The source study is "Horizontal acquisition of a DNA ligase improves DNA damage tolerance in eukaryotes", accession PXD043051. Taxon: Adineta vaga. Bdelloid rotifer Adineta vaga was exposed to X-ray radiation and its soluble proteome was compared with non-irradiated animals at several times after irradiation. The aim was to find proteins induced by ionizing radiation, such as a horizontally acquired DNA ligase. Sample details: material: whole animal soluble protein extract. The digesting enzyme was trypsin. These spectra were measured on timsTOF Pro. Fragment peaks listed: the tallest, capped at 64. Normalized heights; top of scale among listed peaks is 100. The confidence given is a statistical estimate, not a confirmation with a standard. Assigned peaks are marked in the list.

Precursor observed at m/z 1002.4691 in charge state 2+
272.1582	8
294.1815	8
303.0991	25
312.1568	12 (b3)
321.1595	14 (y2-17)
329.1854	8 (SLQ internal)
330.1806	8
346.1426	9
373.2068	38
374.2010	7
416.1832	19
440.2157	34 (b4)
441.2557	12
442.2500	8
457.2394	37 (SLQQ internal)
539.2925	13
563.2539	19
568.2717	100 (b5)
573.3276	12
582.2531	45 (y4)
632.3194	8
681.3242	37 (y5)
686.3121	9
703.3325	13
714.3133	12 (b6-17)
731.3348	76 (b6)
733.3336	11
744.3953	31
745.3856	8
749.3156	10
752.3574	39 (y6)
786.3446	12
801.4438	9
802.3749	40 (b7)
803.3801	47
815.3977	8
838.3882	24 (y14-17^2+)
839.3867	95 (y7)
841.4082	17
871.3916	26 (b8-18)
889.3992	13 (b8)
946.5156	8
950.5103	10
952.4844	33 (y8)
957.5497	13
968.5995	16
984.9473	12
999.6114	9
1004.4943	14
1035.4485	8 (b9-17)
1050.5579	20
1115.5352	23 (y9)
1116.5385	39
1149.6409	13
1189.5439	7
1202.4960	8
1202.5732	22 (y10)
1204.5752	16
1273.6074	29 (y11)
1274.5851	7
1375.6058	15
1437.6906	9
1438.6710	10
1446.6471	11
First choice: [-17.0265]-QSLQQYASYLSAVEDYR
Estimated confidence: secure
Chemical formula: C89H130N22O31
Monoisotopic mass: 2002.9272 Da
Explained intensity: 55%
Bond coverage: 11 of 16
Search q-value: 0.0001
Observed mass: 2002.924 Da
Residues the ladder does not order: Q1-L3, E14-R17